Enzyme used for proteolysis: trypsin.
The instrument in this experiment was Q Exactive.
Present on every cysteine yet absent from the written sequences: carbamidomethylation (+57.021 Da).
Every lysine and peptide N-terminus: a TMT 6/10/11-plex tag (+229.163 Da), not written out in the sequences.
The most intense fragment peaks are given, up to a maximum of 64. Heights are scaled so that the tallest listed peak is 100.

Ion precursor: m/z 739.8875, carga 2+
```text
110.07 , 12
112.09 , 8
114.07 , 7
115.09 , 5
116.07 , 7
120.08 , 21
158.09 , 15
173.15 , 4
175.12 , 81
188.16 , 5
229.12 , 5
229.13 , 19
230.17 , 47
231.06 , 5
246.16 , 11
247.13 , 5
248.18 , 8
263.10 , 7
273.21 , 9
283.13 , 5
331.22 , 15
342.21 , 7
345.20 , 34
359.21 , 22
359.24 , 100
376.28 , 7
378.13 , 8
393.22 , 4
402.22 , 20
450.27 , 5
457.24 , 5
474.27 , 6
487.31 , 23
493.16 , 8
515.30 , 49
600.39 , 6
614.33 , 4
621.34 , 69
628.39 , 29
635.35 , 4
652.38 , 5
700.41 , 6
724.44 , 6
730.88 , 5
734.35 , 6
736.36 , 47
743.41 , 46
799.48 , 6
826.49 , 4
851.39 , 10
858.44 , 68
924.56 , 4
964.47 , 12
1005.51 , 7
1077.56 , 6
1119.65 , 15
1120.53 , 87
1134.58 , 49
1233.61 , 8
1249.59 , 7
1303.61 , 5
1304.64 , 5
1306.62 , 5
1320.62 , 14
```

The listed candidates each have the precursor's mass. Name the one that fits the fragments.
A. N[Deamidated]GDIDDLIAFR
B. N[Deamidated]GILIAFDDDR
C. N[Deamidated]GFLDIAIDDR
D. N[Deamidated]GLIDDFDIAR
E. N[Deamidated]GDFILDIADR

D. Matched fragment ions of the b and y series: 7 for A, 10 for B, 6 for C, 19 for D and 8 for E.

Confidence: 99%
Peak annotations:
  175.12 y1
  246.16 y2
  359.24 y3
  474.27 y4
  621.34 y5
  736.36 y6
  851.39 y7
  964.47 y8
  1077.56 y9
  1134.58 y10
  345.20 b1
  402.22 b2
  515.30 b3
  628.39 b4
  743.41 b5
  858.44 b6
  1005.51 b7
  1120.53 b8
  1233.61 b9
  158.09 y1-NH3
  229.13 y2-NH3
  342.21 y3-NH3
  457.24 y4-NH3
  487.31 a3
  600.39 a4
  730.88 p-H2O^2
  229.12 ID internal
  231.06 DD internal
  263.10 DF internal
  378.13 DDF internal
  493.16 DDFD internal
  112.09 imm R-NH3
  120.08 imm F
  230.17 cleaved tag